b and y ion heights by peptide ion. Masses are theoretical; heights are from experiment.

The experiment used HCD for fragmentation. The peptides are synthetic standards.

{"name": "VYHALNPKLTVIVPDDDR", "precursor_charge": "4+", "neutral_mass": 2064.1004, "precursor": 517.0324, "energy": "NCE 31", "x": [175.119, 263.139, 290.146, 309.130, 400.198, 405.173, 462.259, 471.235, 518.801, 520.200, 569.324, 584.319, 617.253, 618.859, 675.401, 698.362, 716.321, 923.510, 1036.594, 1137.641, 1236.710], "y": [157, 9, 257, 520, 112, 140, 30, 75, 55, 205, 66, 99, 999, 161, 71, 210, 48, 32, 16, 10, 28], "label": ["y1", "b2", "y2", "y5²⁺", "b3", "y3", "b8²⁺", "b4", "b9²⁺", "y4", "b10²⁺", "b5", "y5", "b11²⁺", "b12²⁺", "b6", "y6", "b8", "b9", "b10", "b11"]}

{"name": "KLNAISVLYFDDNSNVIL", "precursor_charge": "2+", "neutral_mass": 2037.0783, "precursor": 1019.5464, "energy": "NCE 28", "x": [132.102, 242.186, 245.186, 356.229, 427.266, 540.350, 627.382, 726.451, 747.385, 790.901, 839.535, 847.923, 897.457, 953.999, 1002.598, 1149.667, 1264.694], "y": [27, 39, 289, 53, 74, 516, 121, 322, 72, 590, 477, 108, 999, 635, 384, 214, 92], "label": ["y1", "b2", "y2", "b3", "b4", "b5", "b6", "b7", "b13²⁺", "b14²⁺", "b8", "b15²⁺", "b16²⁺", "b17²⁺", "b9", "b10", "b11"]}

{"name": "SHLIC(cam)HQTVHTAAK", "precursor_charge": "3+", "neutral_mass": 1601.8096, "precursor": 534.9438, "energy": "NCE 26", "x": [147.113, 218.150, 225.098, 289.187, 338.182, 374.682, 390.235, 428.238, 438.711, 451.266, 489.235, 496.767, 527.294, 538.769, 576.783, 607.298, 611.297, 626.362, 633.325, 657.822, 689.867, 693.341, 727.410, 728.859, 748.356, 855.468, 876.414], "y": [70, 67, 526, 22, 188, 80, 55, 63, 210, 44, 68, 73, 89, 36, 199, 47, 30, 48, 359, 52, 999, 122, 197, 142, 78, 78, 17], "label": ["y1", "y2", "b2", "y3", "b3", "b6²⁺", "y4", "y8²⁺", "b7²⁺", "b4", "b8²⁺", "y9²⁺", "y5", "b9²⁺", "y10²⁺", "b10²⁺", "b5", "y6", "y11²⁺", "b11²⁺", "y12²⁺", "b12²⁺", "y7", "b13²⁺", "b6", "y8", "b7"]}